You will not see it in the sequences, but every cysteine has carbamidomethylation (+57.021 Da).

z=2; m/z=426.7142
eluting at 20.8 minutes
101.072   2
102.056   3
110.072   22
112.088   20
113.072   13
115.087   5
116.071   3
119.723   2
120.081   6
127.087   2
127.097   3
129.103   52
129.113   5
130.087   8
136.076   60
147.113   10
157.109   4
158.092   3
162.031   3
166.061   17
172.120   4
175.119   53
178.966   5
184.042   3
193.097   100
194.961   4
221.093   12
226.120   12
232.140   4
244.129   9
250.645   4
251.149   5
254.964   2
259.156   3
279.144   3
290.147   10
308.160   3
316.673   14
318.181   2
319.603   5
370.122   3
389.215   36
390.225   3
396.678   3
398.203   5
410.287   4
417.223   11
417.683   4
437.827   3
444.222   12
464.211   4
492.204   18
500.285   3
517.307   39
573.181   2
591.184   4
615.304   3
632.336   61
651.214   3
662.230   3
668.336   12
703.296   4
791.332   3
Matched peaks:
mz,ion
112.088,Imm-R-NH3
129.113,Imm-R
136.076,Imm-Y
157.109,y(1)-H2O
158.092,y(1)-NH3
175.119,y(1)
193.097,a(2)
221.093,b(2)
244.129,int. DK
250.645,y(4)-NH3²⁺
259.156,y(4)²⁺
290.147,y(2)
308.160,y(5)-NH3²⁺
316.673,y(5)²⁺
389.215,y(3)
398.203,y(6)²⁺
464.211,b(4)
500.285,y(4)-NH3
517.307,y(4)
615.304,y(5)-NH3
632.336,y(5)
Top hit: GYDKVDR - 99%
Mods: none
Formula: C36H57N11O13
Monoisotopic mass: 851.4137 Da
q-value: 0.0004
Protein match: Polyglutamine-binding protein 1 (PQBP1, O60828)
Residues: 145-151
Neutral mass: 851.414 Da
Stretches of unproven order: none

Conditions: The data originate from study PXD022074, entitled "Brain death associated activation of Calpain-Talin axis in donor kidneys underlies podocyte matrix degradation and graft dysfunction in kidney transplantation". The material is from Homo sapiens. Recorded for this sample: run type: fraction series; material: kidney cortex biopsy, pooled; fraction: gel slice 16. Protease: trypsin. Mass spectrometer: Q Exactive HF.